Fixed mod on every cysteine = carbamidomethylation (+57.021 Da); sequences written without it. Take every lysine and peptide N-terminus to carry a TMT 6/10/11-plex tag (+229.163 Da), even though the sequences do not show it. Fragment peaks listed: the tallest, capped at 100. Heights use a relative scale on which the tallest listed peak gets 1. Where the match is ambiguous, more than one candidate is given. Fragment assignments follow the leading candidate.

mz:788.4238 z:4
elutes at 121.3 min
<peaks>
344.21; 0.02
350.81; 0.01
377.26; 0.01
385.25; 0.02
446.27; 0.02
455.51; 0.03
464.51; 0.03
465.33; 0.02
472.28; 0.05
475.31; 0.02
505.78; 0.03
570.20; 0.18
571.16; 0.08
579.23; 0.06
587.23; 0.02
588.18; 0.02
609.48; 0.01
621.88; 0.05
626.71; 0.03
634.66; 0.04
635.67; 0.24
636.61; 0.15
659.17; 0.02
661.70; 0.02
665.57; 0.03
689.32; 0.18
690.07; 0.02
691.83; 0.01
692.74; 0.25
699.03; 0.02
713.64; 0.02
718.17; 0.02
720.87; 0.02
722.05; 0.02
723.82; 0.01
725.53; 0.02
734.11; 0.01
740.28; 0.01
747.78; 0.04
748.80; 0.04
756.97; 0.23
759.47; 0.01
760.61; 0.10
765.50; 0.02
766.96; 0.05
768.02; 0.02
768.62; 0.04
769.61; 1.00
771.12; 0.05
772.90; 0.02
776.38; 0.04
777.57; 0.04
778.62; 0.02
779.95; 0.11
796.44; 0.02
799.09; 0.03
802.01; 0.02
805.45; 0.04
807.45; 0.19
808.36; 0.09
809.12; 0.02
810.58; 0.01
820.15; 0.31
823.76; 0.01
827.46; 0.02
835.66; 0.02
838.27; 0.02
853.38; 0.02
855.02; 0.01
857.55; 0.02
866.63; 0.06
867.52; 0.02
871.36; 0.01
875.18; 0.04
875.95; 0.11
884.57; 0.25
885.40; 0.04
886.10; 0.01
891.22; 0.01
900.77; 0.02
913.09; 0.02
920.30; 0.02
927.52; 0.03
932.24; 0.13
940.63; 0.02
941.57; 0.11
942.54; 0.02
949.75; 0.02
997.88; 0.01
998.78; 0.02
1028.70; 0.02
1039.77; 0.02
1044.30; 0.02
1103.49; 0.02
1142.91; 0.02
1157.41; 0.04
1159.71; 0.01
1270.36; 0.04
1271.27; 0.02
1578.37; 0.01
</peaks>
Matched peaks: 720.87 (y11²⁺); 769.61 (y12²⁺); 820.15 (y13²⁺); 884.57 (y14²⁺); 779.95 (y19³⁺); 344.21 (b1); 472.28 (b2); 927.52 (b7); 1157.41 (b9); 692.74 (b11²⁺); 756.97 (b12²⁺); 807.45 (b13²⁺); 760.61 (y12-H2O²⁺); 932.24 (y15-H2O²⁺); 875.95 (y14-NH3²⁺ or y14-H2O²⁺)
Proposed peptides: {"NQPGSTLTEILETPATGQQELEHAK": "very high, 99%"}
Mods: only the fixed ones | Molecular formula: C130[13C]8H226N34[15N]2O47 | Calculated mass: 3149.6610 Da | Precursor error: +1.6 ppm | Cleavages seen: 9 of 24 | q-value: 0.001 | Stretches of unproven order: P3-T6, T8-E9, A15-K25

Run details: Organisms in this study: Homo sapiens and Mus musculus. The sample: material: hippocampus; tmt channels: Ubqln2 knockout and wild type littermates mixed; method: TMT10-plex SPS-MS3, Orbitrap Fusion; fraction: 1. The proteins underwent trypsin digestion. Fragmentation used: CID. Low-resolution MS/MS; allow 0.5 m/z on fragment masses.